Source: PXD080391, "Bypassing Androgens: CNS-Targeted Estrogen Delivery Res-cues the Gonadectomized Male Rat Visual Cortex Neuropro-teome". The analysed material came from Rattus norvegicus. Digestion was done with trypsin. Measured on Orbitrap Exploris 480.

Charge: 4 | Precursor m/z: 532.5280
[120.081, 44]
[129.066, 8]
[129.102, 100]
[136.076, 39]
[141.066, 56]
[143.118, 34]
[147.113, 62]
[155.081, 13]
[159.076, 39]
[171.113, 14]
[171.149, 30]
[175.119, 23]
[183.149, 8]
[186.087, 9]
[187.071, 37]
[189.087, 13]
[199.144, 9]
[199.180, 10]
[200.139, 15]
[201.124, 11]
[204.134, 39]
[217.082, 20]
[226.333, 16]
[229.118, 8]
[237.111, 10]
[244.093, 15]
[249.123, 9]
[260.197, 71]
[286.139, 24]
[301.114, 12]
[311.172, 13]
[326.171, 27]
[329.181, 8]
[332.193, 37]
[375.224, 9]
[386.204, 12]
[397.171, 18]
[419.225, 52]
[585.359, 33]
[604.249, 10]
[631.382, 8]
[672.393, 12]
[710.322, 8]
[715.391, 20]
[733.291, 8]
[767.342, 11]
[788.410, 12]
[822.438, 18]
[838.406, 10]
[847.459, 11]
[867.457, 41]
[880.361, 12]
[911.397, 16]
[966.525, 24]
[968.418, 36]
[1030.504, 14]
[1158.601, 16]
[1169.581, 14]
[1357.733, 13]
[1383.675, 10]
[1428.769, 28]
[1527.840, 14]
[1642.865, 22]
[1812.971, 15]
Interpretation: ADQGLDVAAKKDDQSPLDIK
Assignment confidence: 99%
Bond coverage: 13 of 19
Source protein: Microtubule-associated protein 2 (Map2, P15146)
Location: 1037-1056
Organism: Rattus norvegicus
Residues whose order the peaks leave open: A1-D2, G4-L5, A9-K10, D12-Q14, P16-L17
Interpreted peaks:
  129.10 y1-H2O
  147.11 y1
  159.08 a2
  187.07 b2
  260.20 y2
  286.14 int GLD
  301.11 int DQG
  326.17 int PLD
  375.22 y3
  585.36 y5
  672.39 y6
  1030.50 y9
  1158.60 y10
  1357.73 y12
  1428.77 y13
  1527.84 y14
  1642.87 y15
  1812.97 y17